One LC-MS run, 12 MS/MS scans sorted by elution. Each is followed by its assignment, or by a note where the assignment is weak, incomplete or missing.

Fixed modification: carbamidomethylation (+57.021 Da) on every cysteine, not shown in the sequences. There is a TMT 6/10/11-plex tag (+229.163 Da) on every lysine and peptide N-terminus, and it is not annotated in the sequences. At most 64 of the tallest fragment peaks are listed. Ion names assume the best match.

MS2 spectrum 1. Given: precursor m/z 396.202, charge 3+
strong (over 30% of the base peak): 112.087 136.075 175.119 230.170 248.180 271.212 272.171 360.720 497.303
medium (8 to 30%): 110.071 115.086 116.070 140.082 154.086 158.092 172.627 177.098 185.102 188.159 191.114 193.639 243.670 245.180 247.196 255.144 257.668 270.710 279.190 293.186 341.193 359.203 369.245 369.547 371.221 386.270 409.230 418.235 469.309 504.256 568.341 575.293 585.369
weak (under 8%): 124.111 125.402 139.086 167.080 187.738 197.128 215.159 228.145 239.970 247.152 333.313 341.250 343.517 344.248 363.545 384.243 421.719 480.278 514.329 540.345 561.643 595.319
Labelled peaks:
- immonium R-17, 112.087
- immonium Y, 136.075
- y1-17, 158.092
- y1, 175.119
- b1^2+, 193.639
- intact tag, 230.170
- y2-17, 255.144
- b2^2+, 257.668
- y2, 272.171
- b3^2+, 293.186
- y3-98, 341.193
- parent-98^3+, 363.545
- b1, 386.270
- b5-98^2+, 409.230
- b2-17, 497.303
- y4-98, 504.256
- b2, 514.329
- b3-17, 568.341
- y5-98, 575.293
- b3, 585.369
Best match: RQAYS[+79.9663]PR (98%)

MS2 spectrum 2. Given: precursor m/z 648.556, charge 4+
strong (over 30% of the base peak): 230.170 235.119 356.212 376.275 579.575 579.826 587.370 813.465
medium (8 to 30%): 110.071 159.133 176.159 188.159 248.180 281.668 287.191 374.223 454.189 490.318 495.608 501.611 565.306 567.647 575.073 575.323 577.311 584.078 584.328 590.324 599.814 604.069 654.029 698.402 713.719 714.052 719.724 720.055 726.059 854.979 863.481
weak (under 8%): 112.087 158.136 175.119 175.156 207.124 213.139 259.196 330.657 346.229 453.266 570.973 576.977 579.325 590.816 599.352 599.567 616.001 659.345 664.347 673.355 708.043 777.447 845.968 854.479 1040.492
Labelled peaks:
- immonium H, 110.071
- immonium R-17, 112.087
- intact tag, 230.170
- a1, 259.196
- b1, 287.191
- b2-98, 356.212
- y1, 376.275
- b3-98, 453.266
- b2, 454.189
- y2, 490.318
- y3, 587.370
- b4-98, 590.324
- y4-18, 698.402
- y5, 813.465
Best match: GS[+79.9663]PHS[+79.9663]EGGKRS[+79.9663]PEPNK (98%)

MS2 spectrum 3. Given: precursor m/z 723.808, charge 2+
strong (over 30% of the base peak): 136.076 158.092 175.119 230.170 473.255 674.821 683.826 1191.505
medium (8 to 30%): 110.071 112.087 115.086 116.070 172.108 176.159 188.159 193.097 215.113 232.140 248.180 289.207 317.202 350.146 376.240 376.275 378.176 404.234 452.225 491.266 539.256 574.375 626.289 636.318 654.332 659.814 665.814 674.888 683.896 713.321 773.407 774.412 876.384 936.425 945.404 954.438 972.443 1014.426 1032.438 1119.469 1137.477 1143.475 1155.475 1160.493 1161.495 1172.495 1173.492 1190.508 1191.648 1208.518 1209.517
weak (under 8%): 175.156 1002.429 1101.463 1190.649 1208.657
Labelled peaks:
- immonium R-17, 112.087
- immonium Y, 136.076
- y1-17, 158.092
- y1, 175.119
- y2-17, 215.113
- intact tag, 230.170
- y2, 232.140
- a1, 289.207
- b1, 317.202
- a2, 376.240
- y3-17, 378.176
- b2, 404.234
- y4, 452.225
- b3-98, 473.255
- y5, 539.256
- y6, 626.289
- b4-98, 636.318
- parent-98^2+, 674.821
- y7, 713.321
- y8, 876.384
- y9-98, 945.404
- b8-98, 954.438
- y10-98, 1032.438
Best match: SSS[+79.9663]YSSSGYGR (85%); SSSYS[+79.9663]SSGYGR (10%)
These differ only in where the modification sits.

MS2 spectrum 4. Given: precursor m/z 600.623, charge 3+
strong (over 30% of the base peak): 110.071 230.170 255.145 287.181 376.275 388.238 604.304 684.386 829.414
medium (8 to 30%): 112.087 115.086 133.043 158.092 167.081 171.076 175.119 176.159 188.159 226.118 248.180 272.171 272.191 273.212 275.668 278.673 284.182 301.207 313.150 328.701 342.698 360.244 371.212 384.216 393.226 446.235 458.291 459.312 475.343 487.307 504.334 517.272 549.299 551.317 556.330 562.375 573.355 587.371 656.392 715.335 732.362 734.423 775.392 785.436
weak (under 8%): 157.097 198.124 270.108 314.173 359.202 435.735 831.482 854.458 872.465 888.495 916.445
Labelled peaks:
- immonium R-17, 112.087
- y1-17, 158.092
- y1, 175.119
- int(PQ-28), 198.124
- int(PQ), 226.118
- intact tag, 230.170
- y2-17, 255.145
- y2, 272.171
- a1, 273.212
- b1, 301.207
- int(SPQ), 313.150
- y3, 359.202
- a2, 360.244
- b2, 388.238
- y4, 446.235
- a3, 459.312
- b3, 487.307
- y5, 517.272
- b4-98, 556.330
- y6, 604.304
- b5-98, 684.386
- y7-17, 715.335
- y7, 732.362
- b6-98, 785.436
- y8, 829.414
- b7-98, 872.465
- y9, 916.445
Best match: ASVS[+79.9663]QTSPQSASSPR selected as M+1 (98%)

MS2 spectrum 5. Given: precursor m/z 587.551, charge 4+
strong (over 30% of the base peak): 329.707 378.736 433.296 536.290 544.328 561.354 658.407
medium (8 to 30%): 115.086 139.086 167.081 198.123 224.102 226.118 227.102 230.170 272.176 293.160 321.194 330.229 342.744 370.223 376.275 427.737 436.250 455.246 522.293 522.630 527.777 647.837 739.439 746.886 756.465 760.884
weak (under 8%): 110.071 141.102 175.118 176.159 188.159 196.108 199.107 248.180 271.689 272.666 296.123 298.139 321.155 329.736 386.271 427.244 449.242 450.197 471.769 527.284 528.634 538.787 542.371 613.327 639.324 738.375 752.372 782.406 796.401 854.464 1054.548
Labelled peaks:
- int(PQ-28), 198.123
- int(EP-28), 199.107
- int(PQ), 226.118
- int(EP), 227.102
- intact tag, 230.170
- b2^2+, 271.689
- y3-17^2+, 272.666
- int(AEP), 298.139
- y4-17^2+, 321.194
- y4^2+, 329.707
- b4-17^2+, 370.223
- y1, 376.275
- b4^2+, 378.736
- b1, 386.271
- b5-18^2+, 427.244
- b5-17^2+, 427.737
- y2, 433.296
- b5^2+, 436.250
- b6^2+, 471.769
- b7-18^2+, 527.284
- b7-17^2+, 527.777
- b7^2+, 536.290
- b2, 542.371
- y3-17, 544.328
- y3, 561.354
- b9^2+, 613.327
- b10-98^2+, 647.837
- y4, 658.407
- b4-17, 739.439
- b4, 756.465
- b12-98^2+, 760.884
- b13-98^2+, 796.401
- b5-17, 854.464
- b7-17, 1054.548
Best match: RRVN[+0.9840]DAEPGS[+79.9663]PEAPQGK (70%); something else (30%)

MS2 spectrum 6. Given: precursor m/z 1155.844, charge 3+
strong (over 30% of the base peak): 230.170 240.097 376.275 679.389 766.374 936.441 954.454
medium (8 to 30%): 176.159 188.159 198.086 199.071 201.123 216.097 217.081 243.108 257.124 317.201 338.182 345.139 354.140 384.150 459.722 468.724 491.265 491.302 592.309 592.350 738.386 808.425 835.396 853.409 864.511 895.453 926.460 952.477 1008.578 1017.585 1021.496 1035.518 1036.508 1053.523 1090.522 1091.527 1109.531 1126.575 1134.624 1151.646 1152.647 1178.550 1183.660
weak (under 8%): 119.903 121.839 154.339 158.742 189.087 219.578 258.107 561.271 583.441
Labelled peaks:
- int(ST), 189.087
- int(QS-18), 198.086
- int(SE-18), 199.071
- int(TV), 201.123
- int(QS), 216.097
- int(SE), 217.081
- intact tag, 230.170
- int(EQ-18), 240.097
- int(QN), 243.108
- int(QQ), 257.124
- int(EQ), 258.107
- b1, 317.201
- int(SEQ), 345.139
- y1, 376.275
- b3, 491.265
- y2, 491.302
- b4, 592.309
- y3, 592.350
- a6, 738.386
- b6, 766.374
- y5, 808.425
- b7-18, 835.396
- b7, 853.409
- y6, 895.453
- a8, 926.460
- b8-18, 936.441
- y7, 952.477
- b8, 954.454
- y8-98, 1021.496
- b9-18, 1035.518
- b9, 1053.523
Best match: SSSTSSSTVTSSAGSEQQNQSSS[+79.9663]GSESTDK selected as M+2 (65%); SSSTSSSTVTSSAGSEQQNQS[+79.9663]SSGSESTDK selected as M+2 (10%); SSSTSSSTVTSSAGSEQQNQSS[+79.9663]SGSESTDK selected as M+2 (5%); SSSTSSSTVTS[+79.9663]SAGSEQQNQSSSGSESTDK selected as M+2 (5%)
These differ only in where the modification sits.

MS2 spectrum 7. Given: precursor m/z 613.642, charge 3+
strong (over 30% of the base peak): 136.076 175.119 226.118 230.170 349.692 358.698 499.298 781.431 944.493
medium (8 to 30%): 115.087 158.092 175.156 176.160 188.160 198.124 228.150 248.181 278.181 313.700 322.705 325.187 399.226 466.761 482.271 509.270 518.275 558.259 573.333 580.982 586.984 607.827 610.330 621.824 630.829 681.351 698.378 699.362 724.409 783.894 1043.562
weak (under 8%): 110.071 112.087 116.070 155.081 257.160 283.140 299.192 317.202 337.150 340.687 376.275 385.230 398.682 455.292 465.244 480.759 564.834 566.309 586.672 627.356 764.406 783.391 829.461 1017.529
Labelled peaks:
- immonium R-17, 112.087
- immonium Y, 136.076
- int(GP), 155.081
- y1-17, 158.092
- y1, 175.119
- int(PQ-28), 198.124
- int(PQ), 226.118
- b2-98^2+, 228.150
- intact tag, 230.170
- y2-17, 257.160
- int(GPQ), 283.140
- int(PQV), 325.187
- b4-98^2+, 349.692
- b4^2+, 398.682
- b5-98^2+, 399.226
- b2-98, 455.292
- b6-98^2+, 480.759
- y4-17, 482.271
- y4, 499.298
- b7-98^2+, 509.270
- b7^2+, 558.259
- parent-98^3+, 580.982
- y5-17, 610.330
- b9-98^2+, 621.824
- y5, 627.356
- b4-98, 698.378
- y6, 724.409
- y7-17, 764.406
- y7, 781.431
- y8, 944.493
- b7-98, 1017.529
- y9, 1043.562
Best match: S[+79.9663]RQDVYGPQPQVR (99%)

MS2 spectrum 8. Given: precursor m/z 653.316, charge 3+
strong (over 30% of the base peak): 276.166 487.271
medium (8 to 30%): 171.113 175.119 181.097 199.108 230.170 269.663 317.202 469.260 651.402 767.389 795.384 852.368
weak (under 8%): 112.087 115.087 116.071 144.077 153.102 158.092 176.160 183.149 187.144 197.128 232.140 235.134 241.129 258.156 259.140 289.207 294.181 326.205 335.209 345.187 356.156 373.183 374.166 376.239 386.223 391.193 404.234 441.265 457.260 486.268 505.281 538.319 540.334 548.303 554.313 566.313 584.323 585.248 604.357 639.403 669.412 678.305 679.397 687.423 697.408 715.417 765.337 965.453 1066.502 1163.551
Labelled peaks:
- immonium R-17, 112.087
- y1-17, 158.092
- int(TP-28), 171.113
- y1, 175.119
- int(TP-18), 181.097
- int(TP), 199.108
- intact tag, 230.170
- y2-18, 258.156
- y2-17, 259.140
- y2, 276.166
- a1, 289.207
- b1, 317.202
- y3-18, 373.183
- y3-17, 374.166
- a2, 376.239
- b2-18, 386.223
- y3, 391.193
- b2, 404.234
- b3-18, 487.271
- b3, 505.281
- b4-18, 584.323
- y6, 678.305
- a5, 687.423
- b5-18, 697.408
- b5, 715.417
- y7, 765.337
Best match: SSTPLPTIS[+79.9663]SSAEN[+0.9840]TR (85%); something else (15%)

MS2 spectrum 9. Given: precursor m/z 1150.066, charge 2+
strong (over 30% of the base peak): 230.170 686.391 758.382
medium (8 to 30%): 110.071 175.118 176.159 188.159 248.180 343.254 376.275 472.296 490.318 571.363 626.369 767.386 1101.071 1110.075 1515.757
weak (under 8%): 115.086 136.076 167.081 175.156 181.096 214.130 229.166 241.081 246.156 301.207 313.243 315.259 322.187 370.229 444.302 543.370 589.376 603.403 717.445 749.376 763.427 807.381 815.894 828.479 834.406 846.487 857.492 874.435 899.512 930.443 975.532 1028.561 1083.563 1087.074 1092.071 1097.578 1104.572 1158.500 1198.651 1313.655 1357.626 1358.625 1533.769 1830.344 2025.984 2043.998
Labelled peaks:
- int(GR), 214.130
- intact tag, 230.170
- a1, 315.259
- b1, 343.254
- y1, 376.275
- a2, 444.302
- b2, 472.296
- y2, 490.318
- a3, 543.370
- b3, 571.363
- y3, 603.403
- b4, 686.391
- y4, 717.445
- y11-98^2+, 758.382
- y12-98^2+, 815.894
- y5-18, 828.479
- y5, 846.487
- b6, 899.512
- y6, 975.532
- b7, 1028.561
- b8-98, 1097.578
- parent-98^2+, 1101.071
- y7, 1104.572
- y11-98, 1515.757
Best match: LEVN[+0.9840]GRES[+79.9663]EEENLNK (90%)

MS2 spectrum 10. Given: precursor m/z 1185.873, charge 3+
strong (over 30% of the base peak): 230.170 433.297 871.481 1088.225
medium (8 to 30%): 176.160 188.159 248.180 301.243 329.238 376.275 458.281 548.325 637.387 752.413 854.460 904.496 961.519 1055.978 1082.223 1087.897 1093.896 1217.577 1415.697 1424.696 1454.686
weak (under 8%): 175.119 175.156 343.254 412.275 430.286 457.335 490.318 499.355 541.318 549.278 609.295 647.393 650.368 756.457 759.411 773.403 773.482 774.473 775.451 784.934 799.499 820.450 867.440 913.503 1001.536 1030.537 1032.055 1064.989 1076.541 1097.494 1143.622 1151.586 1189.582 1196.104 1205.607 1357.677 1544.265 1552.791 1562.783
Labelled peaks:
- intact tag, 230.170
- b1, 343.254
- y1, 376.275
- y2, 433.297
- b2, 499.355
- y3, 548.325
- b8^2+, 609.295
- y4, 647.393
- y10-98^2+, 650.368
- b4, 756.457
- y5, 775.451
- b5-17, 854.460
- b5, 871.481
- y6, 904.496
- y7, 961.519
- y8-98, 1030.537
- y9-98, 1143.622
- a8, 1189.582
- b8, 1217.577
- b11-98, 1454.686
Best match: LREQDCGEPAS[+79.9663]PAASIS[+79.9663]RLS[+79.9663]GEQVDGK (45%); LREQDCGEPAS[+79.9663]PAAS[+79.9663]ISRLS[+79.9663]GEQVDGK (40%); LREQDCGEPASPAAS[+79.9663]IS[+79.9663]RLS[+79.9663]GEQVDGK (5%)
These differ only in where the modification sits.

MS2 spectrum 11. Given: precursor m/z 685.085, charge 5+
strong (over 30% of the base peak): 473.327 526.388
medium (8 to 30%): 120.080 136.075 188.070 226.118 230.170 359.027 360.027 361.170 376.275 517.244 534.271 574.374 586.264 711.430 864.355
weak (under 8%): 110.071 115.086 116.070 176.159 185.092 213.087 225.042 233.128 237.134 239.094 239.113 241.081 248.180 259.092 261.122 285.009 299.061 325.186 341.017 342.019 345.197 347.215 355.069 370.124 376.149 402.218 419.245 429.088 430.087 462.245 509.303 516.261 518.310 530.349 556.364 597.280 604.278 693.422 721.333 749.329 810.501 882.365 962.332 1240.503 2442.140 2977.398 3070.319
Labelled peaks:
- immonium H, 110.071
- immonium F, 120.080
- immonium Y, 136.075
- int(DP-28), 185.092
- int(DP), 213.087
- int(PQ), 226.118
- intact tag, 230.170
- int(PY-28), 233.128
- int(VH), 237.134
- int(HT), 239.113
- int(EE-18), 241.081
- int(EE), 259.092
- int(PY), 261.122
- int(PQV), 325.186
- b1, 345.197
- y4-18^2+, 347.215
- int(YDP), 376.149
- y1, 376.275
- b2, 402.218
- int(PQVH), 462.245
- y2, 473.327
- y7-18^2+, 509.303
- b3, 517.244
- y7^2+, 518.310
- y3-18, 556.364
- y3, 574.374
- b4-98, 586.264
- y4-18, 693.422
- y4, 711.430
- b5-98, 749.329
- y5, 810.501
- b6-98, 864.355
- b6, 962.332
Best match: DGDS[+79.9663]YDPYDFS[+79.9663]DTEEEMPQVHTPK selected as M+1 (30%); DGDS[+79.9663]YDPY[+79.9663]DFSDTEEEMPQVHTPK selected as M+1 (30%); DGDS[+79.9663]YDPYDFSDT[+79.9663]EEEMPQVHTPK selected as M+1 (15%); DGDSYDPY[+79.9663]DFS[+79.9663]DTEEEMPQVHTPK selected as M+1 (10%); something else (15%)
These differ only in where the modification sits.

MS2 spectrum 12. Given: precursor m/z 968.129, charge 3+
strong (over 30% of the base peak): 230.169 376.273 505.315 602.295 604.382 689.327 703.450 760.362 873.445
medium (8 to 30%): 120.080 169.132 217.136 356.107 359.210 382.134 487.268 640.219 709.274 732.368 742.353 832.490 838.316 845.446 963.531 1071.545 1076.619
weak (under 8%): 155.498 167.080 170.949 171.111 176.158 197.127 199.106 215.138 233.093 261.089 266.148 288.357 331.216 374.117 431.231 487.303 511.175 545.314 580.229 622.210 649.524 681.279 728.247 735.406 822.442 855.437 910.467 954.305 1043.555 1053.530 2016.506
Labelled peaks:
- int(PT-28), 171.111
- int(PT), 199.106
- intact tag, 230.169
- int(ME-28), 233.093
- int(ME), 261.089
- a1, 331.216
- int(DEE-18), 356.107
- b1, 359.210
- int(DEE), 374.117
- y1, 376.273
- b2, 487.268
- y2-18, 487.303
- y2, 505.315
- b3, 602.295
- y3, 604.382
- y4, 703.450
- b5-98, 742.353
- y5, 832.490
- b6-98, 855.437
- y6, 963.531
- b8-98, 1053.530
- y7, 1076.619
Best match: EQN[+0.9840]S[+79.9663]ALPTSSQDEELMEVVEK (90%)

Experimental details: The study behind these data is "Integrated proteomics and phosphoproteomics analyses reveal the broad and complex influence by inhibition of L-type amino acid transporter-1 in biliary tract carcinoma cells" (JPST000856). In terms of species, the sample is from Homo sapiens. Recorded for this sample: strain: KKU-213; material: biliary tract cancer cells; extract: IMAC phosphopeptide enrichment. Digestion enzyme: trypsin. Data acquired on Q Exactive.